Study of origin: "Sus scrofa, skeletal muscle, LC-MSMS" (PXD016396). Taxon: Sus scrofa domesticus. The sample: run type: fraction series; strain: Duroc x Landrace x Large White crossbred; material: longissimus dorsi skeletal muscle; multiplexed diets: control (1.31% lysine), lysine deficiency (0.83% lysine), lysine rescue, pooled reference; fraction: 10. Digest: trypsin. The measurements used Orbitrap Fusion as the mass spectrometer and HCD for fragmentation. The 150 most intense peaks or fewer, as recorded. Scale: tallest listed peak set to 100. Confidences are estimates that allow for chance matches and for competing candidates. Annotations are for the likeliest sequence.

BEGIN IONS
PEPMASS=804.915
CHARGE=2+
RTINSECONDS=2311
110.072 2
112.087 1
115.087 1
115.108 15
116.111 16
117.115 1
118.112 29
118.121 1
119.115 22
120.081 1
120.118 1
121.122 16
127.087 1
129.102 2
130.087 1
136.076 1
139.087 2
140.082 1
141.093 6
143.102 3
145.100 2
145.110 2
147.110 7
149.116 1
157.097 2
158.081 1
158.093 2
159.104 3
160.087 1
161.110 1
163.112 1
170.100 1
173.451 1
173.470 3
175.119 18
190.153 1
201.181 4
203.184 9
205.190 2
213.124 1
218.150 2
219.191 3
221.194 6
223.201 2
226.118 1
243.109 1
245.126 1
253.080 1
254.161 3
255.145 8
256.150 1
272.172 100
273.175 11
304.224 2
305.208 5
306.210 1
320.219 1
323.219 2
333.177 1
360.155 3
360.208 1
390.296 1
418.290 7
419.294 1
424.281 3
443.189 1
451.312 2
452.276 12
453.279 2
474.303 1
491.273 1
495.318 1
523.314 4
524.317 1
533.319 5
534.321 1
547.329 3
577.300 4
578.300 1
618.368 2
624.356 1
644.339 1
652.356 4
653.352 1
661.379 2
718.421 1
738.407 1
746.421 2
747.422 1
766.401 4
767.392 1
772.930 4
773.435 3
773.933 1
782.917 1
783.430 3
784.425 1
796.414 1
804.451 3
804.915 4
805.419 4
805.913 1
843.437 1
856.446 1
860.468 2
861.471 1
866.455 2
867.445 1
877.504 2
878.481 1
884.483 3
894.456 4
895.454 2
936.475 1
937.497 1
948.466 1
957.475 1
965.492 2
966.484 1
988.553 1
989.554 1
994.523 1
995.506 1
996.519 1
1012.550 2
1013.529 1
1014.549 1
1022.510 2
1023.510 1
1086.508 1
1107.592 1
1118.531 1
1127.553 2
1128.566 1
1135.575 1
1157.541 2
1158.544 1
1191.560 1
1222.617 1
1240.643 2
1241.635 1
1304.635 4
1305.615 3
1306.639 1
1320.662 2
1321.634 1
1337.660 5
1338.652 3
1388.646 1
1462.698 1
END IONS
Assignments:
ion	m/z
y1 +R	175.12
y2 +P	272.17
y6	644.34
y8 +QA	843.44
y9 +N	957.48
y10 +E	1086.51
y11 +A	1157.54
b1 +(+304.21)-F	452.28
b2 +A	523.31
b3 +E	652.36
b4 +N	766.40
b5 +Q	894.46
b6 +A	965.49
b7 +G	1022.51
b8 +L	1135.58
b9 +S	1222.62
b10 +D	1337.66
y1-17	158.09
y2-18	254.16
y2-17	255.15
b6-17	948.47
a1	424.28
a2	495.32
a3	624.36
a4	738.41
a5	866.46
a6	937.50
a7	994.52
parent-17^2	796.41
parent^2	804.92
int(NQ)	243.11
int(AENQ)	443.19
imm. R-17	112.09
cleaved tag	305.21
reporter	115.11
reporter	116.11
reporter	117.12
reporter	118.11
reporter	118.12
reporter	119.12
reporter	120.12
reporter	121.12
y2-17 M+1	256.15
y2 M+1	273.18
cleaved tag M+1	306.21
b1 M+1	453.28
b2 M+1	524.32
parent^2 M+1	805.42
b5 M+1	895.45
b7 M+1	1023.51
y11 M+1	1158.54
b10 M+1	1338.65
Peptide: (+304.21)-FAENQAGLSDPR 99%
PTMs: an iTRAQ 8-plex tag on the N-terminus
Elemental formula: C62[13C]7H109N20[15N]O23
Theoretical neutral mass: 1607.8210 Da
Matched intensity: 64%
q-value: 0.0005